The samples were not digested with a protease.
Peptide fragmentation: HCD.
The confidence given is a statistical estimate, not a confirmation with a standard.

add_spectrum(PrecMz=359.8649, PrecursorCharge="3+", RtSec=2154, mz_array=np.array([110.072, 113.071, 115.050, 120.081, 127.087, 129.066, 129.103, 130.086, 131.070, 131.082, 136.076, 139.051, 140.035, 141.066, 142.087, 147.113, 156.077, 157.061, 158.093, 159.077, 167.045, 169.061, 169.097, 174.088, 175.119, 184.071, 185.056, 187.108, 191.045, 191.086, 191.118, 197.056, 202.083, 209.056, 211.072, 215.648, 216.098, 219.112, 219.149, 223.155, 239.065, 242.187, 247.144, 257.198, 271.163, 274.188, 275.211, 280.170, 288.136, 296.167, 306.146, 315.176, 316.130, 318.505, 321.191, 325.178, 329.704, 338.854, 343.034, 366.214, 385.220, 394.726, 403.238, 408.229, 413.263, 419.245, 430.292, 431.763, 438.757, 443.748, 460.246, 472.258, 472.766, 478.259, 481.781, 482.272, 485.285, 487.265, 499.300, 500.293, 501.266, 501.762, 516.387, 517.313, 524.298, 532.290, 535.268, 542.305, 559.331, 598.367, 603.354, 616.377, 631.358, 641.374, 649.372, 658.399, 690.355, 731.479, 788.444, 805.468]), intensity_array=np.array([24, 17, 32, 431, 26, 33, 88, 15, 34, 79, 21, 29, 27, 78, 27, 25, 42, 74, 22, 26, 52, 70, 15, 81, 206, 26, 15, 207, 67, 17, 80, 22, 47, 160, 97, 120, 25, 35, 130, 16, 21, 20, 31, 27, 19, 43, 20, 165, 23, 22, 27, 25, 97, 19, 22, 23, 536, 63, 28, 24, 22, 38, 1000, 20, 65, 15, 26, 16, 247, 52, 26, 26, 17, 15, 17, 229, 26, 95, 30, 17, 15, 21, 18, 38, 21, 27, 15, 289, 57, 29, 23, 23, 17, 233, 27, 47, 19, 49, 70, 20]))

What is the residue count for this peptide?
The peptide has 9 residues.

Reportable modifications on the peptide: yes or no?
Nope.

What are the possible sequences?
NSAFVERVR
Chance of being right: 0.99
Other candidates: n/a

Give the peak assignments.
175.119 (y1); 274.188 (y2); 430.292 (y3); 215.648 (y3²⁺); 559.331 (y4); 280.170 (y4²⁺); 658.399 (y5); 329.704 (y5²⁺); 805.468 (y6); 403.238 (y6²⁺); 438.757 (y7²⁺); 482.272 (y8²⁺); 202.083 (b2); 158.093 (y1-NH3); 413.263 (y3-NH3); 542.305 (y4-NH3); 271.163 (y4-H2O²⁺); 641.374 (y5-NH3); 321.191 (y5-NH3²⁺); 788.444 (y6-NH3); 394.726 (y6-NH3²⁺); 184.071 (b2-H2O); 185.056 (b2-NH3); 174.088 (a2); 131.082 (SA-CO internal); 141.066 (SA-H2O internal); 159.077 (SA internal); 191.118 (AF-CO internal); 219.112 (AF internal); 219.149 (FV-CO internal); 247.144 (FV internal); 288.136 (SAF-H2O internal); 306.146 (SAF internal); 385.220 (VER internal); 532.290 (FVER internal); 120.081 (immonium F)

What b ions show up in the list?
b2.

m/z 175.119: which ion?
Ion: y1. m/z: 175.119. Corresponds to the last residue (R), charge 1+.